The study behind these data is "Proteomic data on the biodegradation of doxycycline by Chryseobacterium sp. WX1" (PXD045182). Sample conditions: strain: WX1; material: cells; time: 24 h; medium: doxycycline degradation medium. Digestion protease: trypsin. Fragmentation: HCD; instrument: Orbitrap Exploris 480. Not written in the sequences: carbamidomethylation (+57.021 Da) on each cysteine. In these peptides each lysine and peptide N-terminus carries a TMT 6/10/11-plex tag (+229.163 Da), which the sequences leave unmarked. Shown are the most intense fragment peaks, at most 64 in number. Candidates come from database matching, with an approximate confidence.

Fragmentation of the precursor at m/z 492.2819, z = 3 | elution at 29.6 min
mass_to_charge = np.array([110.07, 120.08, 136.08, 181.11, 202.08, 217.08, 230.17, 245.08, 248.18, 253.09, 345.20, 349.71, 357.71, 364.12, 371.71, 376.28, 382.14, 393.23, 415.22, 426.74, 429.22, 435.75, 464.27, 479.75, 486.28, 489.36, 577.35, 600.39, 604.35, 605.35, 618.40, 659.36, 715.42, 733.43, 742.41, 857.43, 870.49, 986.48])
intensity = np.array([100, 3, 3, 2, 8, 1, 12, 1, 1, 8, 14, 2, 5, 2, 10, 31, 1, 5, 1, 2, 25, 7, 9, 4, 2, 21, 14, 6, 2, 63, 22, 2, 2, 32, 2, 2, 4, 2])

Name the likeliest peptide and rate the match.
DFLHDEIK, probability 0.99

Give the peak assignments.
110.07 → imm(H)
120.08 → imm(F)
217.08 → internal-DE-CO
230.17 → whole tag
245.08 → internal-DE
253.09 → internal-HD
345.20 → b1+
364.12 → internal-HDE-H2O
371.71 → b4++
376.28 → y1+
382.14 → internal-HDE
426.74 → y5-H2O++
429.22 → b5++
435.75 → y5++
464.27 → a2+
486.28 → precursor-H2O+++
489.36 → y2+
577.35 → a3+
600.39 → y3-H2O+
605.35 → b3+
618.40 → y3+
715.42 → y4-H2O+
733.43 → y4+
742.41 → b4+
857.43 → b5+
870.49 → y5+
986.48 → b6+

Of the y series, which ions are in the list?
y1, y2, y3, y4 and y5.